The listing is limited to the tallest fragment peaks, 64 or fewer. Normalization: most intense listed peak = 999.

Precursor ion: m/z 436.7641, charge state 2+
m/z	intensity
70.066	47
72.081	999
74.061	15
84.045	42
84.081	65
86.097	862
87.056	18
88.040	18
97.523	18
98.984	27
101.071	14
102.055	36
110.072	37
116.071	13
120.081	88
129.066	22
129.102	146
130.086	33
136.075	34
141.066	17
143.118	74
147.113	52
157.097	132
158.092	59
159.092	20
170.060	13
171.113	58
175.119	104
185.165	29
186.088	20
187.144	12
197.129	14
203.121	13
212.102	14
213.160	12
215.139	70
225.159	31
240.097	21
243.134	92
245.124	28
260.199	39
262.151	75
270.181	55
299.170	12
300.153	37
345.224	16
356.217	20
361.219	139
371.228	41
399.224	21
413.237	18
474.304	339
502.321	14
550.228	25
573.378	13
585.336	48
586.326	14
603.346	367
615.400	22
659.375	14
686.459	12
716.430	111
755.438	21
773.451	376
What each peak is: 72.08 -> immonium V; 84.05 -> immonium E-H2O; 86.10 -> immonium L/I; 102.06 -> immonium E; 129.10 -> a2+; 143.12 -> int(GL-CO); 157.10 -> b2+; 158.09 -> y1-NH3+; 171.11 -> int(GL); 175.12 -> y1+; 185.17 -> int(LV-CO); 213.16 -> int(LV); 215.14 -> int(LE-CO); 243.13 -> int(LE); 245.12 -> y2-NH3+; 262.15 -> y2+; 270.18 -> b3+; 300.15 -> int(GLE); 356.22 -> int(LEL); 361.22 -> y3+; 371.23 -> a4+; 399.22 -> b4+; 413.24 -> int(GLEL); 474.30 -> y4+; 585.34 -> y5-H2O+; 603.35 -> y5+; 716.43 -> y6+; 755.44 -> y7-H2O+; 773.45 -> y7+
Proposed sequence: VGLELVSR
How sure: 0.99
Mods: none
Explained intensity: 84%
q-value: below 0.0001
Precursor neutral mass: 871.514 Da

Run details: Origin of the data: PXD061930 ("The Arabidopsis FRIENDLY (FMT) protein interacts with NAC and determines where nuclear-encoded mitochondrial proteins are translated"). Derived from Arabidopsis thaliana. Sample conditions: material: seedlings; time: 8 days growth, 6 h biotin labelling; medium: liquid medium; extract: streptavidin-purified biotinylated proteins, on-bead trypsin digest. The digesting enzyme was trypsin. The spectra were recorded on Q Exactive Plus.